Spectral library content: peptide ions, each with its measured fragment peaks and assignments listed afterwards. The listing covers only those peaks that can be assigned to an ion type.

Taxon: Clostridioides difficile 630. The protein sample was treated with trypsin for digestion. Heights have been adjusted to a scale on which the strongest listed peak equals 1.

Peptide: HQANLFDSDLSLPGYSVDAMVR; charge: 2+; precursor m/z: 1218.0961
Mz 476.265 Int 0.075 <y4>
Mz 711.358 Int 0.017 <b6>
Mz 777.394 Int 0.039 <y7>
Mz 808.370 Int 0.016 <b7-H2O>
Mz 826.385 Int 0.063 <b7>
Mz 940.455 Int 0.034 <y8>
Mz 997.476 Int 0.069 <y9>
Mz 1010.428 Int 0.026 <b9-H2O>
Mz 1028.442 Int 0.062 <b9>
Mz 1076.515 Int 0.054 <y10-H2O>
Mz 1094.527 Int 1.000 <y10>
Mz 1123.508 Int 0.033 <b10-H2O>
Mz 1141.523 Int 0.053 <b10>
Mz 1189.599 Int 0.033 <y11-H2O>
Mz 1207.615 Int 0.160 <y11>
Mz 1209.077 Int 0.016 <parent-H2O++>
Mz 1210.542 Int 0.055 <b11-H2O>
Mz 1228.552 Int 0.047 <b11>
Mz 1276.633 Int 0.032 <y12-H2O>
Mz 1294.648 Int 0.296 <y12>
Mz 1313.642 Int 0.015 <a12>
Mz 1323.629 Int 0.188 <b12-H2O>
Mz 1341.649 Int 0.246 <b12>
Mz 1389.715 Int 0.056 <y13-H2O>
Mz 1407.738 Int 0.760 <y13>
Mz 1504.753 Int 0.020 <y14-H2O>
Mz 1522.767 Int 0.058 <y14>
Mz 1591.782 Int 0.028 <y15-H2O>
Mz 1609.781 Int 0.260 <y15>
Mz 2435.159 Int 0.076 <parent>
Estimated confidence: 99%

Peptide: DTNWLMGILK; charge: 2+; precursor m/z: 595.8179
Mz 415.237 Int 0.016 <LMGI internal>
Mz 430.302 Int 0.064 <y4>
Mz 479.265 Int 0.014 <y8-NH3++>
Mz 499.193 Int 0.012 <b4-H2O>
Mz 517.204 Int 0.053 <b4>
Mz 561.344 Int 0.272 <y5>
Mz 587.303 Int 0.041 <parent-NH3++>
Mz 613.263 Int 0.051 <b5-NH3>
Mz 674.428 Int 1.000 <y6>
Mz 860.507 Int 0.733 <y7>
Mz 974.548 Int 0.872 <y8>
Estimated confidence: 99%

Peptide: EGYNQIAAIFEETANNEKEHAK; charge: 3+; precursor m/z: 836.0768
Mz 574.229 Int 0.066 <b5-H2O>
Mz 687.314 Int 0.081 <b6-H2O>
Mz 758.353 Int 0.023 <b7-H2O>
Mz 969.486 Int 0.044 <y8>
Mz 1040.523 Int 0.039 <y9>
Mz 1141.569 Int 0.042 <y10>
Mz 1270.614 Int 0.022 <y11>
Mz 1546.725 Int 0.090 <y13>
Mz 1659.816 Int 0.096 <y14>
Mz 1713.832 Int 0.028 <y15-NH3>
Mz 1730.847 Int 0.234 <y15>
Mz 1783.873 Int 0.134 <y16-H2O>
Mz 1801.891 Int 1.000 <y16>
Mz 1896.964 Int 0.088 <y17-H2O>
Mz 1914.977 Int 0.730 <y17>
Mz 2026.007 Int 0.181 <y18-NH3>
Mz 2043.036 Int 0.165 <y18>
Mz 2140.059 Int 0.017 <y19-NH3>
Mz 2157.078 Int 0.130 <y19>
Estimated confidence: 90%